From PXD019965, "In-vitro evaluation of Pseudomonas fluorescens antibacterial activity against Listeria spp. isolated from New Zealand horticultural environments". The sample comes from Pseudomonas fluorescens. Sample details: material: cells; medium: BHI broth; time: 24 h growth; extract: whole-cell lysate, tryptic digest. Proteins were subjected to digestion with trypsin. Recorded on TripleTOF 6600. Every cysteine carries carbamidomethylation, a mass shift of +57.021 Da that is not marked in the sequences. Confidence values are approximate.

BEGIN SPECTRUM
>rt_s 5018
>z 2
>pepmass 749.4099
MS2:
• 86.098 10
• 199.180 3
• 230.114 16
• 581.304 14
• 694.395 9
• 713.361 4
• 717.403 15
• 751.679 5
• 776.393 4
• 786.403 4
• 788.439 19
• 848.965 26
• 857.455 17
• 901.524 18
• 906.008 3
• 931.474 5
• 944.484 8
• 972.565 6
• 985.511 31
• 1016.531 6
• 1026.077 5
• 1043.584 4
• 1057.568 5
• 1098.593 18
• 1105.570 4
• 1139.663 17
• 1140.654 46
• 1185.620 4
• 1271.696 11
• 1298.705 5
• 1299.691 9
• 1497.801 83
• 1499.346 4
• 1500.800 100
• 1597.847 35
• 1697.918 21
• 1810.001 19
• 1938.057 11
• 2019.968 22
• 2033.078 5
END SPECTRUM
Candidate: LSAQLQYIFATSR (probable)
Modified residues: none; Chemical formula: C68H108N18O20; Mass error: +4.3 ppm; Bonds covered: 5 of 12; Measured neutral mass: 1496.805 Da
Labelled peaks: precursor 1497.80, y8 985.51, y9 1098.59, y7 857.46, y5 581.30, imm(L/I) 86.10, y6 694.40